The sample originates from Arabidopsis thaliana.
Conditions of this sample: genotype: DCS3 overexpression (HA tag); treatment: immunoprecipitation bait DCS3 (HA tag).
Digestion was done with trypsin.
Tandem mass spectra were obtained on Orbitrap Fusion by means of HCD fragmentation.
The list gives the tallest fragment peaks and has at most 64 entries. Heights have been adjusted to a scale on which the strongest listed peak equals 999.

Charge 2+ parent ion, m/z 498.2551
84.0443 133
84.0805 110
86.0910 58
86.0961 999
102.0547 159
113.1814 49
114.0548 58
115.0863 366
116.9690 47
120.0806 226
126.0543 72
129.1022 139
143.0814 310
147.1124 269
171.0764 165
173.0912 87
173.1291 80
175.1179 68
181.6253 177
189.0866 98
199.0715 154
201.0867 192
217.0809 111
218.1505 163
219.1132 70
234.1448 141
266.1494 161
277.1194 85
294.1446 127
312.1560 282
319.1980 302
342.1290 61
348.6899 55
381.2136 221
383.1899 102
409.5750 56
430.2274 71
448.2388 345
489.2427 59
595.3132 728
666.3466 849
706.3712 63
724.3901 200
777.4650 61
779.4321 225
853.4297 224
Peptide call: ESLAFETAK - 99%
Elemental formula: C44H70N10O16 | Precursor mass error: -1.5 ppm | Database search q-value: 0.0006 | Neutral mass: 994.496 Da | Residues whose order the peaks leave open: E1-S2
Peak labels: 86.0961 is immonium L/I, 666.3466 is y6, 595.3132 is y5, 448.2388 is y4, 319.1980 is y3, 312.1560 is b3-18, 147.1124 is y1, 120.0806 is immonium F, 779.4321 is y7, 381.2136 is y7-18^2+, 218.1505 is y2, 102.0547 is a1, 199.0715 is b2-18, 129.1022 is y1-18, 84.0443 is immonium E-18, 217.0809 is b2, 84.0805 is immonium K-17, 383.1899 is b4-18, 189.0866 is a2, 173.0912 is internal-TA, 277.1194 is internal-FE, 430.2274 is y4-18, 219.1132 is internal-AF, 489.2427 is precursor-18^2+